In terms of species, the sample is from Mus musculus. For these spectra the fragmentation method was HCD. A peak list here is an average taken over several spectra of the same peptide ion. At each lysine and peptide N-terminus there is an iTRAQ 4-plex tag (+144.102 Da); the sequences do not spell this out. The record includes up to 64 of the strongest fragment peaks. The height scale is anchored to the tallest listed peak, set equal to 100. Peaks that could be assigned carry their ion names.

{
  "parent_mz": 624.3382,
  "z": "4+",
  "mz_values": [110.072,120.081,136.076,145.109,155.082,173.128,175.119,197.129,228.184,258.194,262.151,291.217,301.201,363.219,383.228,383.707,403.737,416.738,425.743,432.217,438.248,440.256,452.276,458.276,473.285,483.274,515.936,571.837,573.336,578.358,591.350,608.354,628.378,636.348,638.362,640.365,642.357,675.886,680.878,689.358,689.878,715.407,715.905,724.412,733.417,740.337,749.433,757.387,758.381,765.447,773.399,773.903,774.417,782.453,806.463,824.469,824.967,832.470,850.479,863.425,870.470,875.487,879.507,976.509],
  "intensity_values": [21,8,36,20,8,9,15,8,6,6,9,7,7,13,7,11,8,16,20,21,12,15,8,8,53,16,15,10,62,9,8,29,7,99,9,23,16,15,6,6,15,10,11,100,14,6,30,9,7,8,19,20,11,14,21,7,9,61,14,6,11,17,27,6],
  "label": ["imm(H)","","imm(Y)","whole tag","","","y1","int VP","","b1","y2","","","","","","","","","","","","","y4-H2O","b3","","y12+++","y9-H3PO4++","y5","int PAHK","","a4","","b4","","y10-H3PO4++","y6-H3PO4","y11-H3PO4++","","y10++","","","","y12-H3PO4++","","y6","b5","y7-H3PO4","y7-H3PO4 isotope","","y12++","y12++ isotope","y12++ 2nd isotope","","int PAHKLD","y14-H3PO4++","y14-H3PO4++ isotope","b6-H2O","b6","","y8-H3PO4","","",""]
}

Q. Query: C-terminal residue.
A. Arginine, R.

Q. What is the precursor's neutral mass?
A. First m/z − 1.00728, then × 4: 2493.324 Da.

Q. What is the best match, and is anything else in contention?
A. {"ITNYLTVPAHKLDS[Phospho]PTLSR": "98%"}

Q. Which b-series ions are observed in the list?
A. b1, b3, b4, b5 and b6.

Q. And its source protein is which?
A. Sodium/hydrogen exchanger 1 (Slc9a1, Q61165), residues 684 to 702.

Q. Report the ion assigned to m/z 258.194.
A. m/z 258.194 corresponds to b1, i.e. the first residue (I), charge 1+.

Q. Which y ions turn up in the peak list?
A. y1, y2, y5, y6, y10 and y12.